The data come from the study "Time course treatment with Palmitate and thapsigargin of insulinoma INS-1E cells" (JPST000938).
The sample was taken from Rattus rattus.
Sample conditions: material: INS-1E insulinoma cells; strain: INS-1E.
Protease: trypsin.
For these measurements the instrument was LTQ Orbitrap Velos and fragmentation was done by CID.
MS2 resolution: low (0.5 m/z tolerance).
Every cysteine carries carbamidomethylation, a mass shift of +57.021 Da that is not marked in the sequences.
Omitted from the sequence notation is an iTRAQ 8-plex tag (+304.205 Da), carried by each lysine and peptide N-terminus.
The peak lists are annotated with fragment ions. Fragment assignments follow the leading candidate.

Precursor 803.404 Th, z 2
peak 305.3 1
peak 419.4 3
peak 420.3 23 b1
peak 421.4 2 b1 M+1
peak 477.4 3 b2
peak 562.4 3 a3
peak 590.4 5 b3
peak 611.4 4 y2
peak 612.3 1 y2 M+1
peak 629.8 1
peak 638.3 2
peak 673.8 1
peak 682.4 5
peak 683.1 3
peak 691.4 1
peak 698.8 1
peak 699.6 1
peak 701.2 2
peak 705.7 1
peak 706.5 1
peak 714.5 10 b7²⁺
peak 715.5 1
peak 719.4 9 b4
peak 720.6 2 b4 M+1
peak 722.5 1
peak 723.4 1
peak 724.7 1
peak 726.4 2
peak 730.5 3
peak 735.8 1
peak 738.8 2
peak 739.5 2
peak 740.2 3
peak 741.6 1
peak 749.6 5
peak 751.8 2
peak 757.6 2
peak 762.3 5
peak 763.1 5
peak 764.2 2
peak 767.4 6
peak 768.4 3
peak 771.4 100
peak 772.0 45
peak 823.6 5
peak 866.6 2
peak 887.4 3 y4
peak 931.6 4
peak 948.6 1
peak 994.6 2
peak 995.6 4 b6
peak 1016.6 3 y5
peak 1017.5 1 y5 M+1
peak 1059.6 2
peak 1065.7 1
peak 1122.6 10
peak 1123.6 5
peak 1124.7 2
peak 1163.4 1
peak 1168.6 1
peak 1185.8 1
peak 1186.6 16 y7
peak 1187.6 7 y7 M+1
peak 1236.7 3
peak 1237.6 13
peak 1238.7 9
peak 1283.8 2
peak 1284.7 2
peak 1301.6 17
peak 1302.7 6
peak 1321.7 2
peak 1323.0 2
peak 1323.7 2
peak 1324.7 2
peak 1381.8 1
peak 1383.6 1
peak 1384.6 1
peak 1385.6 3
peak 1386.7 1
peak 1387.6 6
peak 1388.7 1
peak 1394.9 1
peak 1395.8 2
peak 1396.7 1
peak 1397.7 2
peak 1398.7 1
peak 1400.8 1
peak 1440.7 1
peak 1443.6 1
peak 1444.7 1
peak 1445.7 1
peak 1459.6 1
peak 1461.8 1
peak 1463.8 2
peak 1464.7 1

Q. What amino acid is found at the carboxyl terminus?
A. Cysteine, symbol C.

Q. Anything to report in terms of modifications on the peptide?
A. Yes. On the peptide: oxidation on M5.

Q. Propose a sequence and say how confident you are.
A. DGLEM(+15.99)EKC (confidence 99%)